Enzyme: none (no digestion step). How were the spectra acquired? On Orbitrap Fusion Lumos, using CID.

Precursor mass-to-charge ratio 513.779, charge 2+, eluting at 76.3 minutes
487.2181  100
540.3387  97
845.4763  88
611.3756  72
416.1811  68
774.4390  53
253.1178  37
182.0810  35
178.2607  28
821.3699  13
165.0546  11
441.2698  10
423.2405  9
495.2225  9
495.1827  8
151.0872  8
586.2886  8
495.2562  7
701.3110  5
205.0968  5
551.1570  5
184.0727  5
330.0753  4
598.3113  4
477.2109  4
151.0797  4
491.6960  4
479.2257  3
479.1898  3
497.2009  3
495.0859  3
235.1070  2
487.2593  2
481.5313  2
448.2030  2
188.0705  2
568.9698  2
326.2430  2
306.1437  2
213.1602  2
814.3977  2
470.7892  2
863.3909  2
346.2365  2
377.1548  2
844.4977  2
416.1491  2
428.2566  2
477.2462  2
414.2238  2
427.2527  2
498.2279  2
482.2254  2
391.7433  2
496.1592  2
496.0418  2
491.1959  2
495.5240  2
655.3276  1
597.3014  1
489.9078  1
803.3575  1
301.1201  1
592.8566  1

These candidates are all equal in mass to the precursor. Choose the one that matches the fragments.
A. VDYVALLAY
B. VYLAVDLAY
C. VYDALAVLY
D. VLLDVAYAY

Option D: VLLDVAYAY. Match counts for b and y ions: 4 for A, 4 for B, 2 for C and 14 for D.

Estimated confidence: 99%
Matched peaks: 182.0810 [y1], 213.1602 [b2], 235.1070 [y2-H2O], 253.1178 [y2], 306.1437 [internal-AYA], 326.2430 [b3], 416.1811 [y3], 441.2698 [b4], 487.2181 [y4], 540.3387 [b5], 586.2886 [y5], 611.3756 [b6], 701.3110 [y6], 774.4390 [b7], 814.3977 [y7], 845.4763 [b8]